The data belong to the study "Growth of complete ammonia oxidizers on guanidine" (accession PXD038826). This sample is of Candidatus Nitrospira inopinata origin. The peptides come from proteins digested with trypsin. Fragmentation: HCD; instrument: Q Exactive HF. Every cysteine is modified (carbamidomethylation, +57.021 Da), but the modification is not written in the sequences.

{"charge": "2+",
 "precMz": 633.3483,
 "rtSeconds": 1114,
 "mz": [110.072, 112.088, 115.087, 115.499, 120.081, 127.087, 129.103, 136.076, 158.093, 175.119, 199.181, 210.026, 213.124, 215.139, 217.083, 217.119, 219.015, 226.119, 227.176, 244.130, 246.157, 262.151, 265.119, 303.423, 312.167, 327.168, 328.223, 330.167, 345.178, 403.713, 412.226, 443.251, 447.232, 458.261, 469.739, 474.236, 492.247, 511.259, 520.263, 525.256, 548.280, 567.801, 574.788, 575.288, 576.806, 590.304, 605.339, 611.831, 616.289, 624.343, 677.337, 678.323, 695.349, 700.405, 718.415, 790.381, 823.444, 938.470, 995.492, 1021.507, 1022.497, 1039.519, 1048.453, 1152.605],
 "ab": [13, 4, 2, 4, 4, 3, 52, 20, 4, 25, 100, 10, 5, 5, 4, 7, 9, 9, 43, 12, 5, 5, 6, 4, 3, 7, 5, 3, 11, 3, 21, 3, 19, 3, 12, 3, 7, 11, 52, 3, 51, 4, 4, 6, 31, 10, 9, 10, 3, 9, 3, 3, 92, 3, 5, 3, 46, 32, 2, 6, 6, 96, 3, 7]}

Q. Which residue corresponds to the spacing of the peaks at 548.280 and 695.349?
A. A difference of 147.069 is observed; it matches phenylalanine (F), residue mass 147.068.

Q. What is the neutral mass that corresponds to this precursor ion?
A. 1264.682 Da = 2 × (m/z − 1.00728).

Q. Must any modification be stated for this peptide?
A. No, none to report.

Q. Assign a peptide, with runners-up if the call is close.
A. IITDKFTGQSR (confident, 99%)

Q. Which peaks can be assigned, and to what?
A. [(112.088, "R-NH3 immonium"), (120.081, "F immonium"), (158.093, "y1-NH3"), (175.119, "y1"), (199.181, "a2"), (215.139, "internal-IT"), (217.083, "internal-TD"), (227.176, "b2"), (244.130, "internal-DK"), (262.151, "y2"), (327.168, "internal-TDK-H2O"), (328.223, "b3"), (330.167, "internal-ITD"), (345.178, "internal-TDK"), (403.713, "y7-NH3²⁺"), (412.226, "y7²⁺"), (443.251, "b4"), (447.232, "y4"), (458.261, "internal-ITDK"), (469.739, "y8²⁺"), (492.247, "internal-TDKF"), (511.259, "y9-H2O²⁺"), (520.263, "y9²⁺"), (548.280, "y5"), (567.801, "y10-H2O²⁺"), (576.806, "y10²⁺"), (624.343, "precursor-H2O²⁺"), (677.337, "y6-H2O"), (678.323, "y6-NH3"), (695.349, "y6"), (700.405, "b6-H2O"), (718.415, "b6"), (823.444, "y7"), (938.470, "y8"), (1021.507, "y9-H2O"), (1022.497, "y9-NH3"), (1039.519, "y9"), (1152.605, "y10")]

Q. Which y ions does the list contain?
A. y1, y2, y4, y5, y6, y7, y8, y9 and y10.

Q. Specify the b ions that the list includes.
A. b2, b3, b4 and b6.